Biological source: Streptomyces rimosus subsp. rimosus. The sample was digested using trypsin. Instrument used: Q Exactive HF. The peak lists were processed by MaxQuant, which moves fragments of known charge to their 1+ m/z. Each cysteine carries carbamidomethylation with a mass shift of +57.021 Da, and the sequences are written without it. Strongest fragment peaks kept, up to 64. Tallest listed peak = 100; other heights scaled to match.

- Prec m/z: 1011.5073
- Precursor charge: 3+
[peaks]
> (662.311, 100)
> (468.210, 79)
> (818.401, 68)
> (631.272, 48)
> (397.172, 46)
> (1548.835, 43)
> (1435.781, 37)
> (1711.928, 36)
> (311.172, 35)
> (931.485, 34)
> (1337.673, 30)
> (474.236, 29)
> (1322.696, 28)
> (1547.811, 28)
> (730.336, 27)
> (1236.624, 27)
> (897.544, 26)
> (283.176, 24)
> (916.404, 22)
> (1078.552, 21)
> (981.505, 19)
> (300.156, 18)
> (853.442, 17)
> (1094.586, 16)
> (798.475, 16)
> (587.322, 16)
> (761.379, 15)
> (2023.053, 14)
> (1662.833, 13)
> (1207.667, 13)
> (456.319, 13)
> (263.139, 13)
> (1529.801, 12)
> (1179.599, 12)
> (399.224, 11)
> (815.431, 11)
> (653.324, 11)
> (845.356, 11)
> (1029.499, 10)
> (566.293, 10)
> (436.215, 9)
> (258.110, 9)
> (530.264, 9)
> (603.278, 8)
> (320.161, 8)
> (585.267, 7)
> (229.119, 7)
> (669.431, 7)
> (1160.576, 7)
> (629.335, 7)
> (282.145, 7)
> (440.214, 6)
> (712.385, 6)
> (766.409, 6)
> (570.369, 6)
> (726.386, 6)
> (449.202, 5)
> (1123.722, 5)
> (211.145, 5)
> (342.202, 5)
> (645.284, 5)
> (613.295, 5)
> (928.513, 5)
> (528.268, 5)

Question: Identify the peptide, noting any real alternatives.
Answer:
1) (pyro)-QVADAYVDALVELDPITGTFLGVPESSSR (confidence 0.99)

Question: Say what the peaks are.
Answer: 436.215 -> y4, 662.311 -> y6, 761.379 -> y7, 818.401 -> y8, 931.485 -> y9, 1078.552 -> y10, 1179.599 -> y11, 1236.624 -> y12, 1337.673 -> y13, 1547.811 -> y15, 1662.833 -> y16, 1094.586 -> y21++, 282.145 -> b3, 397.172 -> b4, 468.210 -> b5, 631.272 -> b6, 730.336 -> b7, 916.404 -> b9, 1029.499 -> b10, 645.284 -> y6-NH3, 1529.801 -> y15-H2O, 440.214 -> a5, 603.278 -> a6, 211.145 -> internal PI, 229.119 -> internal VE, 258.110 -> internal ADA, 263.139 -> internal YV, 300.156 -> internal DAL, 342.202 -> internal LVE, 399.224 -> internal VDAL, 449.202 -> internal DAYV

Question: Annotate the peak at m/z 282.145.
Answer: At m/z 282.145 the ion is b3, which denotes the first 3 residues (QVA), charge 1+.

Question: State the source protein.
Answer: DUF885 domain-containing protein (SRIMR7_37235, A0ABY3ZEA7), residues 15 to 43.

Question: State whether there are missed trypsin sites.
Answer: Missed sites: 0.

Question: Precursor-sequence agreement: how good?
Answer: Theoretical m/z 1011.5081; mass error -0.8 ppm.